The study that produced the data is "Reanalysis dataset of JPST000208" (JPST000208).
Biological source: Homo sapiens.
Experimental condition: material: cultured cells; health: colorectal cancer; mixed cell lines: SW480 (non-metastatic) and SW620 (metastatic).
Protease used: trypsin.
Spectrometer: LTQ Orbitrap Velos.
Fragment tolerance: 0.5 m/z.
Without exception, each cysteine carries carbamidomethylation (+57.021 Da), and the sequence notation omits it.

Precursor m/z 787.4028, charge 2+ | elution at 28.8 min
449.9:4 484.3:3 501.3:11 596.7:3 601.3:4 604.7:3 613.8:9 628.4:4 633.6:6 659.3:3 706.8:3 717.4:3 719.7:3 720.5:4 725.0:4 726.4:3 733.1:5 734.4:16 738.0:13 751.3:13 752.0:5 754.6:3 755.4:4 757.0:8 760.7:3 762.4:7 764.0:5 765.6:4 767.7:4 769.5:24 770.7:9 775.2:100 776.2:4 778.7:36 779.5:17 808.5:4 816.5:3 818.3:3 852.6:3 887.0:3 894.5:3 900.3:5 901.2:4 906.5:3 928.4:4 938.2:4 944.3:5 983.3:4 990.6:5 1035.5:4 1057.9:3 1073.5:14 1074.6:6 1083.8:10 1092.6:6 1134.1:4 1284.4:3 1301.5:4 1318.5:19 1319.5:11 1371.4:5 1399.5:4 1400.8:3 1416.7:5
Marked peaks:
778.7  parent-H2O 2+
1318.5  y10
1073.5  b9
1319.5  y10 isotope
501.3  y3
944.3  b8
928.4  y7-H2O
1301.5  y10-NH3
628.4  b5
818.3  y6
Ranked matches:
1) RVPFKQGMEYYR (confidence 0.99)
Chemical formula: C72H108N20O18S; Calculated monoisotopic mass: 1572.7871 Da; Error: +2.5 ppm; Intensity explained: 22%; Bond coverage: 5 of 11; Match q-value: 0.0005; From protein: Acylamino-acid-releasing enzyme (APEH, P13798); Position in protein: 677-688; Protein's organism: Homo sapiens; Stretches of unproven order: R1-V2, P3-K5, G7-M8, Y10-R12